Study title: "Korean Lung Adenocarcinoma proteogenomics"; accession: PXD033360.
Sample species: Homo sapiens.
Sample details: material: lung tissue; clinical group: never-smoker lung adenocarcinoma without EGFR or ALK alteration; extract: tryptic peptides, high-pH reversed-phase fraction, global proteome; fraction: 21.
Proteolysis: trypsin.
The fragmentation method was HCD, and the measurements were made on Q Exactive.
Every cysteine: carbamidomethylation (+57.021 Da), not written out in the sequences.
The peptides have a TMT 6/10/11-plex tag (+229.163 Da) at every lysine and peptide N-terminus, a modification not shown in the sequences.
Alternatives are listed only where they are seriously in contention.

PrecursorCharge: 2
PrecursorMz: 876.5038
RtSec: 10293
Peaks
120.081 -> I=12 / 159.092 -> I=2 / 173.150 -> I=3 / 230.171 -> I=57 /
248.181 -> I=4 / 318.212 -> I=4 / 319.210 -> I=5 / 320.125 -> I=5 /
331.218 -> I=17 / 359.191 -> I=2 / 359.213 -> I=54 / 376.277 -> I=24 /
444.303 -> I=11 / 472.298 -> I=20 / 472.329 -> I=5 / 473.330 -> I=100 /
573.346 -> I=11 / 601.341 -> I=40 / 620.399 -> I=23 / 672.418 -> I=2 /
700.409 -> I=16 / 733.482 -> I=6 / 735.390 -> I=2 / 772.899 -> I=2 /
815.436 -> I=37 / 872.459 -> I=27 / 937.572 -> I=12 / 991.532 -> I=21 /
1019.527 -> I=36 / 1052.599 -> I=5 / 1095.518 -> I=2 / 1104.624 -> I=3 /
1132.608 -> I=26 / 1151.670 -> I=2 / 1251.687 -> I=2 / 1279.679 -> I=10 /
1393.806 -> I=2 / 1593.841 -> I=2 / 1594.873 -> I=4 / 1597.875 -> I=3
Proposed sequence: EIEVDGFLFPK - firm
Chemical formula: C78[13C]8H132N14[15N]2O22
Calculated monoisotopic mass: 1750.9911 Da
Intensity explained: 94%
Cleavages seen: 10 of 10
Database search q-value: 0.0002
Protein: Sterol 26-hydroxylase, mitochondrial (CYP27A1, Q02318)
Residues: 410-420
Order taken from the database: none
What each peak is:
| m/z | ion |
|---|---|
| 376.277 | y1 +K |
| 473.330 | y2 +P |
| 620.399 | y3 +F |
| 733.482 | y4 +L |
| 937.572 | y6 +GF |
| 1052.599 | y7 +D |
| 1151.670 | y8 +V |
| 1393.806 | y10 +IE |
| 359.213 | b1 +E |
| 472.298 | b2 +I |
| 601.341 | b3 +E |
| 700.409 | b4 +V |
| 815.436 | b5 +D |
| 872.459 | b6 +G |
| 1019.527 | b7 +F |
| 1132.608 | b8 +L |
| 1279.679 | b9 +F |
| 331.218 | a1 |
| 444.303 | a2 |
| 573.346 | a3 |
| 672.418 | a4 |
| 991.532 | a7 |
| 1104.624 | a8 |
| 1251.687 | a9 |
| 320.125 | int DGF |
| 120.081 | imm(F) |
| 230.171 | intact tag |